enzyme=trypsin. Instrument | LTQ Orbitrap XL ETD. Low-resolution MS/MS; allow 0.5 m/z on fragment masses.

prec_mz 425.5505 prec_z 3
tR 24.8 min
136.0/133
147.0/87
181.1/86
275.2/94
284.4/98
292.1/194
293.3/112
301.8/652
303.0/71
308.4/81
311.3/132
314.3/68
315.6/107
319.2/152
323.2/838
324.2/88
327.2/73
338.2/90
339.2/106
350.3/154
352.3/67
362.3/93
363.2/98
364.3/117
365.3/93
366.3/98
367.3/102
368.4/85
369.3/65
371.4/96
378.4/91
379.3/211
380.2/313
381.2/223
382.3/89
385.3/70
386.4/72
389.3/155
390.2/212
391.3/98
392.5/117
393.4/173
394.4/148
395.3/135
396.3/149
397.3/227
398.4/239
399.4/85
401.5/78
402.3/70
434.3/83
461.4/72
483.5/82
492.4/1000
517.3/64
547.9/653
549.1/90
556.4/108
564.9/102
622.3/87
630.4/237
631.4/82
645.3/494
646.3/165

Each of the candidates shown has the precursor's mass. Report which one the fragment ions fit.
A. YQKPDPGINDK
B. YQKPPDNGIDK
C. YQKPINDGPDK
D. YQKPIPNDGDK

D, that is, YQKPIPNDGDK.

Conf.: secure, 99%
Fragment matches: 147.0 y1, 319.2 y3, 434.3 y4, 645.3 y6, 323.2 y6++, 492.4 y9++, 292.1 b2, 517.3 b4, 630.4 b5, 364.3 b6++, 564.9 b10++, 314.3 y6-H2O++, 631.4 b5 13C, 646.3 y6 13C